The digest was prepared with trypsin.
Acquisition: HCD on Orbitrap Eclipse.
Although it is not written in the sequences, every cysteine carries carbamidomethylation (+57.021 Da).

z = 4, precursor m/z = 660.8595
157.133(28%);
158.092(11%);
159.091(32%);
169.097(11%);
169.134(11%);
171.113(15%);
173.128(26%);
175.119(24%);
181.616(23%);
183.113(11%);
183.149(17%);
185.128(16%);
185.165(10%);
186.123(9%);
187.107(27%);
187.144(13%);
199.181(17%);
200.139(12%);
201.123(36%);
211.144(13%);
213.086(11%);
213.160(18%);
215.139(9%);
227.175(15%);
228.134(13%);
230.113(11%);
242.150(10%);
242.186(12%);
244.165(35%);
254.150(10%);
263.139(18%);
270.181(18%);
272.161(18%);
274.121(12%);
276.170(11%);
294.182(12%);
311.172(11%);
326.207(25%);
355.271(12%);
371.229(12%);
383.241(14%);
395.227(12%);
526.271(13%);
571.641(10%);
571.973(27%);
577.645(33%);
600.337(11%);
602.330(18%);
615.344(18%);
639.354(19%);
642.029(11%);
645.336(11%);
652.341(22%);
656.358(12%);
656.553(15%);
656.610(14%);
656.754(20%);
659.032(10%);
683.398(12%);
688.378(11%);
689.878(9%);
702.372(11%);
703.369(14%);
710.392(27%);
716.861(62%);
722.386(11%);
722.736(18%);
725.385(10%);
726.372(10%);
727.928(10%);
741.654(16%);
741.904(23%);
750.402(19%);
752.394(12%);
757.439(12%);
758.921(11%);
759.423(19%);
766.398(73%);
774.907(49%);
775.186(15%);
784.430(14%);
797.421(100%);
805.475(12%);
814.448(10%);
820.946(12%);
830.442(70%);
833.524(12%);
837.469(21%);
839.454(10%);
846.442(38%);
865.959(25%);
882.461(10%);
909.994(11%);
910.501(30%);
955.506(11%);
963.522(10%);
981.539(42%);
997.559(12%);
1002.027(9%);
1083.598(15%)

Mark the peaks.
294.182 = y2, 395.227 = y3, 526.271 = y4, 639.354 = y5, 710.392 = y6, 797.421 = y7, 910.501 = y8, 981.539 = y9, 955.506 = y17++, 228.134 = b3, 846.442 = b8, 652.341 = b12++, 716.861 = b13++, 766.398 = b14++, 830.442 = b15++, 865.959 = b16++, 577.645 = b16+++, 615.344 = b17+++, 276.170 = y2-H2O, 311.172 = y5-H2O++, 963.522 = y9-H2O, 839.454 = y15-H2O++, 200.139 = a3, 656.358 = parent-H2O++++, 656.610 = parent-NH3++++, 254.150 = internal ALS-H2O, 272.161 = internal ALS

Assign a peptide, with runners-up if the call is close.
GGIRFSLDVSRDEVKALSALMTFK
Estimated confidence: secure

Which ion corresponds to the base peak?
The identity of the m/z 797.421 peak is y7: the last 7 residues (SALMTFK), charge 1+.